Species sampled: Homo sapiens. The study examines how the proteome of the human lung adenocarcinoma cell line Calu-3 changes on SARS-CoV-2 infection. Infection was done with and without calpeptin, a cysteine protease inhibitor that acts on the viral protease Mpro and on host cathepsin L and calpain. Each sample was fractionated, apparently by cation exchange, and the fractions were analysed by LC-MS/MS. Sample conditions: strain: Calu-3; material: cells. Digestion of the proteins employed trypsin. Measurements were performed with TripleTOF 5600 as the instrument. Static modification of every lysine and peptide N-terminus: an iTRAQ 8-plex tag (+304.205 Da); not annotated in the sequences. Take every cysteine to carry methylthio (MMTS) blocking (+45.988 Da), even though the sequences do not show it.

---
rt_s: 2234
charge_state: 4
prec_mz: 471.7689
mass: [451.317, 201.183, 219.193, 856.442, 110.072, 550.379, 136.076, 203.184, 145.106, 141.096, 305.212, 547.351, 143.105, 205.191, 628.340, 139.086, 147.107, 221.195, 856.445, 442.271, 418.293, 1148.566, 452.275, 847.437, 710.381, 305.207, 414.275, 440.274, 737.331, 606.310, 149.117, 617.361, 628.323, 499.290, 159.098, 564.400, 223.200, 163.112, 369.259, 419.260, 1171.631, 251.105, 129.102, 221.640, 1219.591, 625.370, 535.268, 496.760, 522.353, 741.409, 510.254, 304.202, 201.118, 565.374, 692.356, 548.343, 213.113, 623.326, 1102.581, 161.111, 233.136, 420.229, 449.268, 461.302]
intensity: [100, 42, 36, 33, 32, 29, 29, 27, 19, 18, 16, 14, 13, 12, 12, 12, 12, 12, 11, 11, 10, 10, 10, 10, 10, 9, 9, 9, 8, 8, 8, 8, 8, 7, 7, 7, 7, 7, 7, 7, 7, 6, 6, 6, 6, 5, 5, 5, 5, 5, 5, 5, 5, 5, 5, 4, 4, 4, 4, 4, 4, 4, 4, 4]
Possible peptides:
* FNGSHVVGSPFK - 0.90
Mods: only the fixed ones | Chemical formula: C73[13C]14H134N22[15N]2O22 | Calculated monoisotopic mass: 1883.0515 Da | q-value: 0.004 | Neutral mass: 1883.046 Da | Order not fixed by the main ion series: N2-S4, V6-G8, S9-F11
Annotation: 110.072 [immonium H]; 305.212 [intact tag]; 451.317 [y1]; 452.275 [b1]; 606.310 [b3-NH3]; 692.356 [b4-H2O]; 710.381 [b4]; 847.437 [b5]; 1102.581 [b8]; 1171.631 [b9-H2O]